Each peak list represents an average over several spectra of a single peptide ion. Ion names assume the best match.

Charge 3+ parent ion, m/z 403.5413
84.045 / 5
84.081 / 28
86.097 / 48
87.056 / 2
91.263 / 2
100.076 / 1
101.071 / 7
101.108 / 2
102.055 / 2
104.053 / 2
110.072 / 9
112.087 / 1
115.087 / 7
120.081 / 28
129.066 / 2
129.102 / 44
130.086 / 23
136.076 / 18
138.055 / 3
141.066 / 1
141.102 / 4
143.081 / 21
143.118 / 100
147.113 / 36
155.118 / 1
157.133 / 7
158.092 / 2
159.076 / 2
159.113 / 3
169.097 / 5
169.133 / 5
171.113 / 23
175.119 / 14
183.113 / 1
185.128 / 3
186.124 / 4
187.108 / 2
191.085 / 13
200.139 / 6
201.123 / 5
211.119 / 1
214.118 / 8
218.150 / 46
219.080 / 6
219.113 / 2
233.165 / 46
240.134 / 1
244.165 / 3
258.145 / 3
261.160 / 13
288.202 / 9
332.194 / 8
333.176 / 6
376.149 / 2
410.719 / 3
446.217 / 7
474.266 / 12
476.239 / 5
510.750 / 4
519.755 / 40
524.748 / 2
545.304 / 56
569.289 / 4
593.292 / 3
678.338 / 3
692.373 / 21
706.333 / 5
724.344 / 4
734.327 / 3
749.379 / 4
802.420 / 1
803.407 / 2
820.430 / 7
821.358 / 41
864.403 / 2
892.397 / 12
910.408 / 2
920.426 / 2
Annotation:
84.081,imm. K-17
101.108,imm. K
104.053,imm. M
112.087,imm. R-17
129.102,y1-18
130.086,y1-17
136.076,imm. Y
143.118,a2
147.113,y1
171.113,b2
200.139,y2-18
201.123,y2-17
218.150,y2
240.134,b3-18
258.145,b3
333.176,y3
376.149,PYN[+0.9840] internal
410.719,y7^2+
446.217,SMAR internal
476.239,y8^2+
510.750,y9-18^2+
519.755,y9^2+
569.289,y10^2+
593.292,y5
803.407,y7-17
820.430,y7
Peptide candidates: {"AVSMARPYN[+0.9840]AK": 0.99}
Mods: deamidation on N9 | Chemical formula: C52H85N15O16S | Calculated mass: 1207.6019 Da | Share of listed intensity explained: 47% | Protein match: Universal stress protein A (uspA, P0AED0) | Position in protein: 23-33 | Organism: Escherichia coli | Stretches of unproven order: A5-R6, P7-Y8

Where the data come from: This sample is of Escherichia coli origin. Spectra were acquired by HCD fragmentation.